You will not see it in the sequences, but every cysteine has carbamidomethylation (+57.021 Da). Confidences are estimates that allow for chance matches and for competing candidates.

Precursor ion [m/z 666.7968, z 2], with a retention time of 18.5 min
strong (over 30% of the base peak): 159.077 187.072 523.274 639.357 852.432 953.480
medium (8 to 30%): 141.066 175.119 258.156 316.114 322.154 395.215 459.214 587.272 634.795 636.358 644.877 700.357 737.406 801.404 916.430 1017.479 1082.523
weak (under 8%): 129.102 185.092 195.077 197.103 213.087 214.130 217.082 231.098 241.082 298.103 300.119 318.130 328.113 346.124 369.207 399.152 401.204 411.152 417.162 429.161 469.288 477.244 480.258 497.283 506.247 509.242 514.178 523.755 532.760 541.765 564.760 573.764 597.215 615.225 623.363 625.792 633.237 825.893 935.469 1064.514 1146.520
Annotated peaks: y1 = 175.12; y2 = 322.15; y3 = 459.21; y4 = 587.27; y5 = 700.36; y6 = 801.40; y6(2+) = 401.20; y7 = 916.43; y8 = 1017.48; y8(2+) = 509.24; y9 = 1146.52; y9(2+) = 573.76; b2 = 187.07; b3 = 316.11; b4 = 417.16; b6 = 633.24; y2-CH4SO = 258.16; y3-CH4SO = 395.22; y4-CH4SO = 523.27; y5-CH4SO = 636.36; y6-CH4SO = 737.41; y6-CH4SO(2+) = 369.21; y7-CH4SO = 852.43; y8-CH4SO = 953.48; y8-CH4SO(2+) = 477.24; y9-CH4SO = 1082.52; y9-CH4SO(2+) = 541.77; y9-H2O(2+) = 564.76; b3-H2O = 298.10; b4-H2O = 399.15; b5-H2O = 514.18; b6-H2O = 615.23; a2 = 159.08; precursor-CH4SO(2+) = 634.80; int ET-H2O = 213.09; int TD = 217.08; int ET = 231.10; int TDT-H2O = 300.12; int TDT = 318.13; int ETD-H2O = 328.11; int ETD = 346.12; int TIQH = 480.26
Proposed peptide: GEETDTIQHM[Oxidation]R, 99%
Theoretical neutral mass: 1331.5776 Da | Share of listed intensity explained: 74% | From protein: Carnitine O-palmitoyltransferase 1, liver isoform (CPT1A, P50416) | Taxon: Homo sapiens | Neutral mass: 1331.579 Da | Order not shown by the fragments: G1-E2

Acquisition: Organism of origin: Homo sapiens. Sample details: clinical group: histologically normal; time: fetal; material: gut; extract: basic reversed-phase peptide fractionation; method: basic reversed-phase fractionation, LTQ Orbitrap Elite; fraction: 10. Peptide fragmentation: HCD.